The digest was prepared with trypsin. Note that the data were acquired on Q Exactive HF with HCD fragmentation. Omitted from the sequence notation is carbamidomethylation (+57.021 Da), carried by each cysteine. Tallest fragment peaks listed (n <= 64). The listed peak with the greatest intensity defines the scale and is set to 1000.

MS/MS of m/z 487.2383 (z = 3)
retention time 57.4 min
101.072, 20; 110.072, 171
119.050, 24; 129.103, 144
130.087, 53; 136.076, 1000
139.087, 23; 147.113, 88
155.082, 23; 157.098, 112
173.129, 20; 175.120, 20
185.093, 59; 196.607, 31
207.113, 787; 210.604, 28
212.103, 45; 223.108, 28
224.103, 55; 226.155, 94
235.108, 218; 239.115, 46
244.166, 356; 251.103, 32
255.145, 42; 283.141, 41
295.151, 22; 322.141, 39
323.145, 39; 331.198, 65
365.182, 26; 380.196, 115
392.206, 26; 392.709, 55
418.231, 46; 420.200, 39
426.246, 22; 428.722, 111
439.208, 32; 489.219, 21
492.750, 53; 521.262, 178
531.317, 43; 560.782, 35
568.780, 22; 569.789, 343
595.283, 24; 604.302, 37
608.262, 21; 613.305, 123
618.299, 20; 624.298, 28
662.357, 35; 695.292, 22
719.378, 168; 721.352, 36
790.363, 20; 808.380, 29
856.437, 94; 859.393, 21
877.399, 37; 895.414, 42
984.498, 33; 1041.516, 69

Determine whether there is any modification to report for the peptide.
None.

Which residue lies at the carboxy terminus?
Lysine (K).

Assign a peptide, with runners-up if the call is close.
{"AYSPGGAHGMLSSPK": "99%"}

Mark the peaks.
110.072: H immonium | 129.103: y1-H2O | 130.087: y1-NH3 | 136.076: Y immonium | 147.113: y1 | 155.082: internal PG | 157.098: y3-H2O^2+ | 185.093: internal SP | 207.113: a2 | 212.103: internal PGG | 223.108: internal YS-CO | 226.155: y2-H2O | 235.108: b2 | 244.166: y2 | 251.103: internal YS | 283.141: internal PGGA | 322.141: b3 | 323.145: internal GGAH | 331.198: y3 | 380.196: y12^3+ | 418.231: y4 | 420.200: internal PGGAH | 428.722: y8^2+ | 492.750: y10^2+ | 521.262: y11^2+ | 531.317: y5 | 560.782: y12-H2O^2+ | 569.789: y12^2+ | 604.302: y13-H2O^2+ | 613.305: y13^2+ | 662.357: y6 | 719.378: y7 | 856.437: y8 | 984.498: y10 | 1041.516: y11